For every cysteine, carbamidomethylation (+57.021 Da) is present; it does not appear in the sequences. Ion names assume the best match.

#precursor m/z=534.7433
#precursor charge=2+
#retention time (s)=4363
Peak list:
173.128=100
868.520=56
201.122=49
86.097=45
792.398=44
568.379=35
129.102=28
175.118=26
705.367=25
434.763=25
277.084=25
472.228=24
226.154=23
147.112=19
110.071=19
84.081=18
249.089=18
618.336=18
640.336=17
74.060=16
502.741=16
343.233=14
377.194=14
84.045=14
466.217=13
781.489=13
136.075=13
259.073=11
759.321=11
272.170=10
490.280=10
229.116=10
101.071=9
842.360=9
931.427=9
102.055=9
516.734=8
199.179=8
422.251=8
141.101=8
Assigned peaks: y1 +R (175.118), y3 +AM (377.194), y4 +I (490.280), y6 +GA (618.336), y7 +S (705.367), y8 +S (792.398), b2 +M(ox)E (277.084), b2-H2O (259.073), a2 (249.089), precursor-CH4SO++ (502.741), immonium E-H2O (84.045), immonium L/I (86.097), immonium E (102.055)
Sequences that fit: {"M(ox)ESSGAIAMR": "99%"}
Mods: oxidation on M1
Molecular formula: C41H73N13O16S2
Precursor error: -1.8 ppm
Explained intensity: 32%
Cleavages seen: 6 of 9
Order not shown by the fragments: M1-E2, G5-A6, A8-M9

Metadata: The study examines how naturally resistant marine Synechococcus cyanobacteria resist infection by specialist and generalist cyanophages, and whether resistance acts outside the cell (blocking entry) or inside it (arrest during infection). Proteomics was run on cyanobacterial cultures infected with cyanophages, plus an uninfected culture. Experimental condition: organism: Synechococcus; treatment: cyanophage infection. The proteins were cleaved with trypsin. The instrument in this experiment was Q Exactive; ions were fragmented by HCD.